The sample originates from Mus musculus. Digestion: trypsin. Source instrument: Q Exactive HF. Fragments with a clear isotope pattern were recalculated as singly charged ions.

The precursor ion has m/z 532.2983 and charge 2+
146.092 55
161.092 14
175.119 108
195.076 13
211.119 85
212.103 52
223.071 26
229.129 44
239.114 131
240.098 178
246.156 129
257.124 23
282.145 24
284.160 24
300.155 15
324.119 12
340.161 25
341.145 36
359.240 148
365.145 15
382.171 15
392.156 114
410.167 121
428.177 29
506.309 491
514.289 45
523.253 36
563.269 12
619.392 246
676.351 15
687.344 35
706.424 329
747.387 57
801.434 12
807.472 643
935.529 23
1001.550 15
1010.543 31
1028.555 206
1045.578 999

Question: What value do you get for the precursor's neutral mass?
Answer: The value is 1062.582 Da, the product of (m/z − 1.00728) and 2.

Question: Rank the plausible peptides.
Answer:
  QQTSLFIAR | 99%

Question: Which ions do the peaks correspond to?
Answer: 807.472 (y7); 506.309 (y4); 706.424 (y6); 619.392 (y5); 240.098 (b2-NH3); 359.240 (y3); 239.114 (b2-H2O); 246.156 (y2); 175.119 (y1); 229.129 (a2); 341.145 (b3-NH3); 687.344 (b6-H2O); 428.177 (b4-NH3); 340.161 (b3-H2O); 935.529 (y8); 257.124 (b2)